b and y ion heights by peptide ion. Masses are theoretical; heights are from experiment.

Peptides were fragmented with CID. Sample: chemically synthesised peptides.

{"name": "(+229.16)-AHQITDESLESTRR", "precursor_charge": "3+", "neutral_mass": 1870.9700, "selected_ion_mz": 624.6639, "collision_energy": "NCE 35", "peak_mz": [219.637, 260.154, 283.666, 301.207, 324.675, 331.220, 340.208, 381.217, 390.732, 424.733, 432.268, 438.266, 448.245, 489.254, 512.767, 519.300, 546.768, 556.283, 566.325, 597.291, 612.825, 648.342, 653.833, 677.346, 679.409, 717.863, 720.862, 761.426, 780.457, 786.392, 848.458, 849.436, 895.484, 977.501, 1024.526, 1092.528, 1111.558, 1353.685], "int": [1, 13, 19, 10, 2, 1, 11, 12, 4, 45, 2, 20, 20, 100, 17, 7, 7, 10, 20, 19, 36, 6, 8, 8, 13, 5, 4, 2, 8, 12, 12, 76, 49, 6, 11, 2, 2, 5], "ion": ["b2++", "y4++", "b3++", "b1", "y5++", "y2", "b4++", "y6++", "b5++", "y7++", "y3", "b2", "b6++", "y8++", "b7++", "y4", "y9++", "b8++", "b3", "y10++", "b9++", "y5", "y11++", "b10++", "b4", "y12++", "b11++", "y6", "b5", "y13++", "y7", "b13++", "b6", "y8", "b7", "y9", "b8", "b10"]}

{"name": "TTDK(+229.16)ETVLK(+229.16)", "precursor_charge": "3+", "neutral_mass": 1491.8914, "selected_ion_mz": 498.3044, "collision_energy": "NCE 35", "peak_mz": [203.103, 294.718, 318.130, 338.197, 345.242, 376.276, 402.719, 409.763, 453.243, 559.319, 588.428, 645.905, 675.387, 689.476, 804.430, 818.518, 905.478], "int": [4, 3, 4, 10, 9, 100, 21, 4, 31, 49, 63, 22, 9, 24, 18, 3, 3], "ion": ["b2", "y3++", "b3", "b4++", "y4++", "y1", "b5++", "y5++", "b6++", "b8++", "y3", "y7++", "b4", "y4", "b5", "y5", "b6"]}

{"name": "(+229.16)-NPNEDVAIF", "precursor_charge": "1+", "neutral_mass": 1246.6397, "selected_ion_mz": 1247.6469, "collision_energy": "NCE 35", "peak_mz": [555.309, 684.351, 799.378, 898.447, 904.441, 969.484, 1082.568], "int": [4, 9, 59, 36, 6, 75, 100], "ion": ["b3", "b4", "b5", "b6", "y8", "b7", "b8"]}

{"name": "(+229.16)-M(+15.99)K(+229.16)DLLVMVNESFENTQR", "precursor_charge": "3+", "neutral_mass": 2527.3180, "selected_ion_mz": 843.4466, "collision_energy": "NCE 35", "peak_mz": [377.206, 425.249, 481.791, 505.731, 518.268, 538.333, 587.867, 647.311, 653.387, 677.806, 702.922, 734.464, 759.943, 783.883, 794.379, 824.464, 867.980, 881.411, 941.515, 1006.036, 1010.454, 1063.057, 1075.659, 1076.567, 1113.581, 1124.497, 1174.727, 1177.610, 1223.565, 1354.606, 1453.674, 1679.842], "int": [7, 43, 14, 14, 29, 50, 57, 21, 93, 7, 100, 14, 50, 14, 43, 71, 21, 64, 21, 29, 36, 7, 14, 21, 14, 79, 14, 29, 36, 36, 14, 14], "ion": ["b1", "b3++", "b4++", "y8++", "y4", "b5++", "b6++", "y5", "b7++", "y11++", "b8++", "b2", "b9++", "y13++", "y6", "b10++", "b11++", "y7", "b12++", "b13++", "y8", "b14++", "b5", "y16++", "b15++", "y9", "b6", "b16++", "y10", "y11", "y12", "y14"]}

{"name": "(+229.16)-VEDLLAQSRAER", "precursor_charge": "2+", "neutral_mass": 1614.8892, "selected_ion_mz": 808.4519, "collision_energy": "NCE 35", "peak_mz": [329.239, 373.699, 375.199, 458.281, 522.301, 573.308, 579.815, 618.332, 621.356, 644.336, 656.875, 686.392, 721.396, 746.390, 817.427, 870.513, 930.512, 998.572, 1043.596, 1085.604, 1158.623, 1241.705, 1287.665, 1312.742, 1441.785], "int": [11, 2, 5, 18, 20, 100, 11, 6, 8, 5, 5, 12, 52, 9, 2, 11, 3, 12, 52, 3, 12, 8, 5, 2, 35], "ion": ["b1", "y6++", "y3", "b2", "y9++", "b3", "y10++", "y5", "b9++", "y11++", "b10++", "b4", "b11++", "y6", "y7", "b6", "y8", "b7", "y9", "b8", "y10", "b9", "y11", "b10", "b11"]}